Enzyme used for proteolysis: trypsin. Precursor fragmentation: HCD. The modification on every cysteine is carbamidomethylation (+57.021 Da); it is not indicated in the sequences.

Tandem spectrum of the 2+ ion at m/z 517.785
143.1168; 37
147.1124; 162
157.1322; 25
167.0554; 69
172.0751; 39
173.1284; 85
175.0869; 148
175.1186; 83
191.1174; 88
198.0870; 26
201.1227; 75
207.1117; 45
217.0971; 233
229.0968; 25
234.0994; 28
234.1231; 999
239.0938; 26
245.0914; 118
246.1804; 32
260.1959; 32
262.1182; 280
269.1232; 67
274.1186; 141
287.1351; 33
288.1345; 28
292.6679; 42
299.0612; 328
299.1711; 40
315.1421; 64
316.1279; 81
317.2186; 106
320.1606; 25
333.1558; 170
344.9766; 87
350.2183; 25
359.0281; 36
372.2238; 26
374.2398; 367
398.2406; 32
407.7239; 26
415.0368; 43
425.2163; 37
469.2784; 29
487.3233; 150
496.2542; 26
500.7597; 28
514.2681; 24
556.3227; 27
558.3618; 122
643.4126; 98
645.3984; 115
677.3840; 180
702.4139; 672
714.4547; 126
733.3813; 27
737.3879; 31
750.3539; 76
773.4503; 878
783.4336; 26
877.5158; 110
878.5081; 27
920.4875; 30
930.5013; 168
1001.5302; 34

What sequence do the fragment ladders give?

A precursor at m/z 517.785 with charge 2+ means a neutral mass of 1033.555 Da.

Take water plus a proton (19.018) as the start and read the y series from the C-terminus:
y1 147.1124: +128.0946 = K
y2 260.1959: +113.0835 = L/I
y3 317.2186: +57.0227 = G
y4 374.2398: +57.0212 = G
y5 487.3233: +113.0835 = L/I
y6 558.3618: +71.0385 = A
y7 645.3984: +87.0366 = S
y8 702.4139: +57.0155 = G
y9 773.4503: +71.0364 = A
Last y ion to MH+: 261.11 = a gap that may be F + N (this step gives no order)

b ladder from the N-terminus, baseline proton = 1.007:
b2 262.1182: +261.1109 = a gap that may be F + N (this step gives no order)
b3 333.1558: +71.0376 = A

These singly charged ions give only part of the sequence: [gap 261.1109]AGSALGGLK. Read L as L or I.

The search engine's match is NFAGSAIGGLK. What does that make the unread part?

261.1109 = NF (calculated 261.111)
Its calculated mass is 1033.556 Da, and the precursor gives 1033.555.

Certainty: 0.99
Labelled peaks:
  147.11 y_1
  234.12 a_2
  245.09 b_2-NH3
  260.20 y_2
  262.12 b_2
  287.14 int. AGSA
  299.17 int. AIGG
  315.14 b_3-H2O
  316.13 b_3-NH3
  317.22 y_3
  333.16 b_3
  374.24 y_4
  487.32 y_5
  558.36 y_6
  645.40 y_7
  702.41 y_8
  773.45 y_9